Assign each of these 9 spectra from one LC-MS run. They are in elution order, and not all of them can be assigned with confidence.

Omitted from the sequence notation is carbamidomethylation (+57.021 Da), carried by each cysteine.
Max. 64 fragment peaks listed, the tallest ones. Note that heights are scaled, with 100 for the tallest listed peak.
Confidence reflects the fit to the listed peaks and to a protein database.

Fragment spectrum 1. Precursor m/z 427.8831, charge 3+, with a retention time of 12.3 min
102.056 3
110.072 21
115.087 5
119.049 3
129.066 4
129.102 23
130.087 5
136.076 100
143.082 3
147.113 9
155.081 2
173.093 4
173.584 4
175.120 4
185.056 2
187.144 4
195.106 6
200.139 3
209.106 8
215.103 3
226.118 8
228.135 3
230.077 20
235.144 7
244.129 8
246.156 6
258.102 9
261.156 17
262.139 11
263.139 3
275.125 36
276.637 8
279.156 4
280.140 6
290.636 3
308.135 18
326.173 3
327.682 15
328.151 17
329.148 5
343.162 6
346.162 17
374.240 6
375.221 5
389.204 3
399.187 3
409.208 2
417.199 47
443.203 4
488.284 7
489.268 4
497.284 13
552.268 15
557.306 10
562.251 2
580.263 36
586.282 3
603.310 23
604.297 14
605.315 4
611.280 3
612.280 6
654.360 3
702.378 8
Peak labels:
y1 +K 147.113
y2 +N 261.156
y3 +L 374.240
y4 +N[+0.9840] 489.268
y5 +N 603.310
y6 +V 702.378
b2 +HH 275.125
b3 +A 346.162
b3^2 173.584
b4 +A 417.199
b4^2 209.106
b5 +Y 580.263
b5^2 290.636
y1-H2O 129.102
y1-NH3 130.087
y2-NH3 244.129
y5-NH3 586.282
b3-H2O 328.151
b4-H2O 399.187
b5-H2O 562.251
a4 389.204
a5 552.268
int. AA-CO 115.087
int. AA 143.082
int. LN-CO 200.139
int. LN 228.135
int. NN[+0.9840] 230.077
int. YV-CO 235.144
int. YV 263.139
int. HAA 280.140
int. VNN[+0.9840] 329.148
int. NN[+0.9840]L 343.162
int. HAAY 443.203
imm. H 110.072
imm. Y 136.076
ID: HHAAYVNN[+0.9840]LNK
Conf.: about even
Alternative assignments: HHAAYVN[+0.9840]NLNK - about even; HHAAYVNNLN[+0.9840]K - less likely
The fragments leave the site open.
From protein: Superoxide dismutase (sodB, Q1D2Y6)
Organism: Myxococcus xanthus

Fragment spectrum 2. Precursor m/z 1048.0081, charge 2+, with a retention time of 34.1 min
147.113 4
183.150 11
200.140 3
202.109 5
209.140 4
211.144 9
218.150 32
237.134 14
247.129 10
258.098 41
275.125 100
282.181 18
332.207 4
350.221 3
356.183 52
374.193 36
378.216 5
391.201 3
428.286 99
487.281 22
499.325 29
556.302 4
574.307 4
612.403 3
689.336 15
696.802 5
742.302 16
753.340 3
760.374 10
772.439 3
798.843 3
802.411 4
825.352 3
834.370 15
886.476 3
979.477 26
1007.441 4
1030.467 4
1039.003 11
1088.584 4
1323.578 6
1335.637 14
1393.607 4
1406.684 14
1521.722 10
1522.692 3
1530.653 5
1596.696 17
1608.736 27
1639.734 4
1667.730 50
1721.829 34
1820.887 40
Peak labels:
y1 +K 147.113
y2 +A 218.150
y4 +PI 428.286
y5 +A 499.325
y6 +L 612.403
y7 +C 772.439
y8 +N 886.476
y10 +TT 1088.584
y12 +SC 1335.637
y13 +A 1406.684
y14 +N[+0.9840] 1521.722
y15 +S 1608.736
y16 +I 1721.829
y17 +V 1820.887
y18^2 +H 979.477
b2 +HH 275.125
b3 +V 374.193
b4 +I 487.281
b5 +S 574.307
b6 +N[+0.9840] 689.336
b7 +A 760.374
b9 +SC 1007.441
b12 +TTN 1323.578
b13^2 +C 742.302
b14 +L 1596.696
b14^2 798.843
b15 +A 1667.730
b15^2 834.370
y2-H2O 200.140
b3-H2O 356.183
b5-H2O 556.302
b15-H2O^2 825.352
a2 247.129
a15 1639.734
p-H2O^2 1039.003
int. PI-CO 183.150
int. HV-CO 209.140
int. PI 211.144
int. HV 237.134
int. LAP 282.181
int. HVI 350.221
ID: HHVISN[+0.9840]ASCTTNCLAPIAK
Conf.: almost certain
Molecular formula: C87H143N27O29S2
Theoretical neutral mass: 2093.9986 Da
Precursor error: +1.4 ppm
Bond coverage: 15 of 18
From protein: Glyceraldehyde-3-phosphate dehydrogenase (gapA, Q1D8J1)
Organism: Myxococcus xanthus

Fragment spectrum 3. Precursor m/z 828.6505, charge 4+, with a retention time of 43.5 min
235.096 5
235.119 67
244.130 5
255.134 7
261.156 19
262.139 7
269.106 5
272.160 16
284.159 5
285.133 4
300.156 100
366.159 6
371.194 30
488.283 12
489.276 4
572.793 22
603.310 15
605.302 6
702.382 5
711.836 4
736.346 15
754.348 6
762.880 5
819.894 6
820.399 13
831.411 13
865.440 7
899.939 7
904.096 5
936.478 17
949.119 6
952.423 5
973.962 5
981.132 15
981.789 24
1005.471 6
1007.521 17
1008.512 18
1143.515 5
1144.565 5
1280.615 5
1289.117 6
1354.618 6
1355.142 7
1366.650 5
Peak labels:
y2 +NK 261.156
y4 +NL 488.283
y5 +N[+0.9840] 603.310
y6 +V 702.382
y7 +Y 865.440
y8 +A 936.478
y9 +A 1007.521
y10 +H 1144.565
y10^2 572.793
y13^2 +DKH 762.880
y14^2 +H 831.411
y15^2 +H 899.939
y25^3 981.132
b3 +DAL 300.156
b4 +A 371.194
b6 +PH 605.302
b7 +M 736.346
b24^2 1355.142
y2-NH3 244.130
a3 272.160
int. PH 235.119
int. HM 269.106
int. FH 285.133
int. PHM 366.159
ID: DALAPHMSAETLEFHHDKHHAAYVN[+0.9840]NLNK
Conf.: highly likely
Alternative assignments: DALAPHMSAETLEFHHDKHHAAYVNN[+0.9840]LNK - less likely
The fragments leave the site open.
Molecular formula: C145H215N43O45S
Theoretical neutral mass: 3310.5578 Da
Precursor error: +4.6 ppm
Bond coverage: 15 of 28
From protein: Superoxide dismutase (sodB, Q1D2Y6)
Organism: Myxococcus xanthus

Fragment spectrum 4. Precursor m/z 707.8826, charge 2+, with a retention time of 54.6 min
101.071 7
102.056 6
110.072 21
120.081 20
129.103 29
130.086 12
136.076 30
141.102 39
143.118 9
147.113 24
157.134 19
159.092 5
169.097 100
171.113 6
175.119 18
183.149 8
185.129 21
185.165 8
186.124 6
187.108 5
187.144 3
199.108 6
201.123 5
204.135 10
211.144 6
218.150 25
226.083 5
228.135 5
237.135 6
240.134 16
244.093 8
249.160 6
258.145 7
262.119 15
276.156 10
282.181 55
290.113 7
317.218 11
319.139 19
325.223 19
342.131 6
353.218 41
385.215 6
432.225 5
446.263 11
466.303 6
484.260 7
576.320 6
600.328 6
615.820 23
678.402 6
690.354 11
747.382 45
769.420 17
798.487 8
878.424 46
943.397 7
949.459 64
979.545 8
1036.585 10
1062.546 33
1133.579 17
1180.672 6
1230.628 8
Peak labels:
y1 +K 147.113
y2 +A 218.150
y3 +V 317.218
y5 +CV 576.320
y6 +N 690.354
y7 +G 747.382
y8 +M 878.424
y9 +A 949.459
y10 +L 1062.546
y11 +A 1133.579
y12 +P 1230.628
y12^2 615.820
b2 +IA 185.129
b3 +P 282.181
b4 +A 353.218
b5 +L 466.303
y1-H2O 129.103
y1-NH3 130.086
y2-NH3 201.123
a2 157.134
a4 325.223
int. AP-CO 141.102
int. VA-CO 143.118
int. AP 169.097
int. VA 171.113
int. APA 240.134
int. PALAM 484.260
ID: IAPALAMGNCVVAK
Conf.: almost certain
Molecular formula: C61H107N17O17S2
Theoretical neutral mass: 1413.7472 Da
Precursor error: +2.4 ppm
Bond coverage: 11 of 13
From protein: 2-aminomuconic semialdehyde dehydrogenase (MXAN_0921, Q1DDU1)
Organism: Myxococcus xanthus

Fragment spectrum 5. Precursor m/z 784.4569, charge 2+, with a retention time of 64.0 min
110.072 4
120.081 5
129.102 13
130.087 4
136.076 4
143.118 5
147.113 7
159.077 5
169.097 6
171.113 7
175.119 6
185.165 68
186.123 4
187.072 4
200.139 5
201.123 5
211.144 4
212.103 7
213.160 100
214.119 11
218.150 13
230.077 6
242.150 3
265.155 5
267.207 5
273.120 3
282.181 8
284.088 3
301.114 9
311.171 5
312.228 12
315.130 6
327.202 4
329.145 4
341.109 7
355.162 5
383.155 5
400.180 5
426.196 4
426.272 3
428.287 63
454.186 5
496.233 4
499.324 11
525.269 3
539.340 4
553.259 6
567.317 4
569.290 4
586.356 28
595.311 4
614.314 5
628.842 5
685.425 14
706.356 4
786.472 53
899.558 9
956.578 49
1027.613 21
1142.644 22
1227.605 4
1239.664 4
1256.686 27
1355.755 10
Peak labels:
y1 +K 147.113
y2 +A 218.150
y4 +PL 428.287
y5 +A 499.324
y6 +S 586.356
y7 +V 685.425
y8 +T 786.472
y9 +I 899.558
y10 +G 956.578
y11 +A 1027.613
y12 +N[+0.9840] 1142.644
y13 +N 1256.686
y13^2 628.842
y14 +V 1355.755
b2 +VL 213.160
b3 +V 312.228
b4 +N 426.272
y1-H2O 129.102
y1-NH3 130.087
y2-H2O 200.139
y2-NH3 201.123
y13-NH3 1239.664
b6-NH3 595.311
a2 185.165
int. GI-CO 143.118
int. SA 159.077
int. AP 169.097
int. GI 171.113
int. VN-CO 186.123
int. N[+0.9840]A 187.072
int. PL 211.144
int. VN 214.119
int. NN[+0.9840] 230.077
int. AGI 242.150
int. APL 282.181
int. NN[+0.9840]A 301.114
int. LVN 327.202
int. VNN[+0.9840] 329.145
int. VNN[+0.9840]A 400.180
ID: VLVNN[+0.9840]AGITVSAPLAK
Conf.: almost certain
Molecular formula: C70H122N18O22
Theoretical neutral mass: 1566.8981 Da
Precursor error: +0.7 ppm
Bond coverage: 13 of 15
From protein: NAD-dependent epimerase/dehydratase family protein (MXAN_1416, Q1DCF0)
Organism: Myxococcus xanthus

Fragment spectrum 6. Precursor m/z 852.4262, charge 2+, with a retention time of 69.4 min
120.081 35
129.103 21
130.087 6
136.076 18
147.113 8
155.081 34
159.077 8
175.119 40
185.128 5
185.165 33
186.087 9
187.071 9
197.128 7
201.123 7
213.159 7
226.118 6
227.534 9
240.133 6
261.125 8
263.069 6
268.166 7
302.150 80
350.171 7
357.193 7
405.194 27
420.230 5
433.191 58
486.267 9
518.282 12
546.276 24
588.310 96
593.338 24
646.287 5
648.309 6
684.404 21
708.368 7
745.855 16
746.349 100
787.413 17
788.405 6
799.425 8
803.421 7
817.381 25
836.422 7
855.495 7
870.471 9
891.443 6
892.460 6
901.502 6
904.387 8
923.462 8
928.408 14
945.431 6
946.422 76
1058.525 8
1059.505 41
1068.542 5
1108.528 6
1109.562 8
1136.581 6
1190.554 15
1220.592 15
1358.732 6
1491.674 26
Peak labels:
y1 +R 175.119
y6 588.310
y9 +GGD 817.381
y10 +Q[+0.9840] 946.422
y11 +I 1059.505
y12 +M 1190.554
y15 +PGF 1491.674
y15^2 746.349
b2 +VI 213.159
y10-H2O 928.408
a2 185.165
int. PG 155.081
int. TG 159.077
int. Q[+0.9840]G 187.071
int. IPG 268.166
int. PGF 302.150
int. PGFM 433.191
int. PGFMI 546.276
imm. F 120.081
ID: VIPGFMIQ[+0.9840]GGDPTGTGR
Conf.: highly likely
Molecular formula: C74H118N20O24S
Theoretical neutral mass: 1702.8349 Da
Precursor error: +1.8 ppm
Bond coverage: 7 of 16

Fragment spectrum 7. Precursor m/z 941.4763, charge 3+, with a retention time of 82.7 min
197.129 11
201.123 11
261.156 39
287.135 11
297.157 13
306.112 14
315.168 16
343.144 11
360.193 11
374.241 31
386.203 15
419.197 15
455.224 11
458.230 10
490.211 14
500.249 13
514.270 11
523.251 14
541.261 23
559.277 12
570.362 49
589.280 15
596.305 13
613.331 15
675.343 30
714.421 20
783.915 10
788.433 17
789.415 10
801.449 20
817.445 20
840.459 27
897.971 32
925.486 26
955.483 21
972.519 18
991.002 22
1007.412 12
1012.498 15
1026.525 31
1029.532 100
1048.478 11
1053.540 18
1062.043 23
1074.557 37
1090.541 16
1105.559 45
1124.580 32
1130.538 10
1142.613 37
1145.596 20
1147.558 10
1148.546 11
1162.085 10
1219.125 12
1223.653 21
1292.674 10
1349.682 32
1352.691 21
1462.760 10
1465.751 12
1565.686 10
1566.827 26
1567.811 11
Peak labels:
y6 675.343
y7 +L 788.433
y8 +H 925.486
y9 +Q 1053.540
y10 +A 1124.580
y11 +V 1223.653
y12 +E 1352.691
y14 +TL 1566.827
y14^2 783.915
y15^2 +L 840.459
y16^2 +N[+0.9840] 897.971
y17^2 +D 955.483
y18^2 +A 991.002
y19^2 +A 1026.525
y20^2 +A 1062.043
y21^2 +S 1105.559
y23^2 +NL 1219.125
b2 +VT 201.123
b3 +N 315.168
b4 +A 386.203
b5 +N 500.249
b6 +L 613.331
b21^2 1074.557
b3-H2O 297.157
b6-NH3 596.305
int. TNA 287.135
ID: VTNANLSAAADN[+0.9840]LTLEVAQHLGENTVR
Conf.: almost certain
Molecular formula: C118H196N36O44
Theoretical neutral mass: 2821.4206 Da
Precursor error: -4.8 ppm
Bond coverage: 19 of 26
From protein: ATP synthase subunit beta (atpD, Q1CX36)
Organism: Myxococcus xanthus

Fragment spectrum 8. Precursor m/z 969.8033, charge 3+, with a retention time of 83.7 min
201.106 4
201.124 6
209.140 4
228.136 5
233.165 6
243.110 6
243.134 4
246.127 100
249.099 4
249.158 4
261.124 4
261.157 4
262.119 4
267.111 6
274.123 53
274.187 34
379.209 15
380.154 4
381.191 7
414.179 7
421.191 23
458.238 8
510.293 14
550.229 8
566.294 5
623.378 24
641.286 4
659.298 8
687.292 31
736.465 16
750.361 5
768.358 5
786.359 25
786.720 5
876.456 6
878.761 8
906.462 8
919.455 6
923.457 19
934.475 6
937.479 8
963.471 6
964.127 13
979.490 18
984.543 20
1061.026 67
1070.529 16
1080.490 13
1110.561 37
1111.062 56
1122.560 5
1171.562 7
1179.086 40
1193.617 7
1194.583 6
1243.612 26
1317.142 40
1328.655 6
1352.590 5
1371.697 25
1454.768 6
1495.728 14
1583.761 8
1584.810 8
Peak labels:
y2 +VR 274.187
y4 +YE 566.294
y8 923.457
y9 +F 1070.529
y12 +STL 1371.697
y14 +PD 1583.761
y17^2 +FAR 979.490
y18^2 +Y 1061.026
y19^2 +V 1110.561
y20^2 +H 1179.086
y21^2 +E 1243.612
y22^2 +F 1317.142
b2 +CI 274.123
b3 +F 421.191
b4 +E 550.229
b5 +H 687.292
b6 +V 786.359
b12^2 768.358
a2 246.127
a5 659.298
p-H2O^3 963.471
int. IF-CO 233.165
int. EH-H2O 249.099
int. IF 261.157
int. EH 267.111
int. FEH 414.179
y19^2 13C 1111.062
ID: CIFEHVYFARPDSTLFGSNVYEVR isolated at M+1
Conf.: almost certain
Molecular formula: C133H192N34O38S
Theoretical neutral mass: 2905.3857 Da
Bond coverage: 12 of 23
From protein: Amidophosphoribosyltransferase (purF, Q1DDB0)
Organism: Myxococcus xanthus

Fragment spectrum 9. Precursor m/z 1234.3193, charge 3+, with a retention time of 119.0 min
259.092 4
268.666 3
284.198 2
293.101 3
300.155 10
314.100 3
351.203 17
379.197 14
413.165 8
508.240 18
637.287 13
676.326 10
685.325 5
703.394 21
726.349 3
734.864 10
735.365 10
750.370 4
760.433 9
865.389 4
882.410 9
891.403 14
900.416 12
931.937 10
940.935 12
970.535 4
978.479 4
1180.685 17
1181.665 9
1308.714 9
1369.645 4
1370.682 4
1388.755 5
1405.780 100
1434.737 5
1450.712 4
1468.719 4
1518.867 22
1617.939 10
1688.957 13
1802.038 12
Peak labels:
y9 970.535
y11 +PL 1180.685
y13 +GA 1308.714
y14 +P 1405.780
y14^2 703.394
y15 +L 1518.867
y16 +V 1617.939
y17 +A 1688.957
y18 +L 1802.038
b8 882.410
b13 1369.645
b14 +V 1468.719
y14-NH3 1388.755
b4-NH3 379.197
b5-NH3 508.240
b6-NH3 637.287
b7-NH3 750.370
b8-NH3 865.389
b9-NH3 978.479
b14-H2O 1450.712
int. EE 259.092
int. VLA 284.198
int. GLE 300.155
ID: QPGLEELDLSDTAVDDTVLAVLPGAPLHTLNLSGTK isolated at M+1
Conf.: highly likely
Molecular formula: C162H267N41O57
Theoretical neutral mass: 3698.9255 Da
Bond coverage: 11 of 35
From protein: Leucine-rich repeat domain protein (MXAN_4062, Q1D533)
Organism: Myxococcus xanthus

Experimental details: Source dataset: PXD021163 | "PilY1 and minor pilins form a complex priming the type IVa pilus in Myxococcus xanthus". Origin (species): Myxococcus xanthus DK 1622. Recorded for this sample: strain: DK1622 derivative. Peptides were produced with trypsin as the protease. MS/MS acquired on Q Exactive.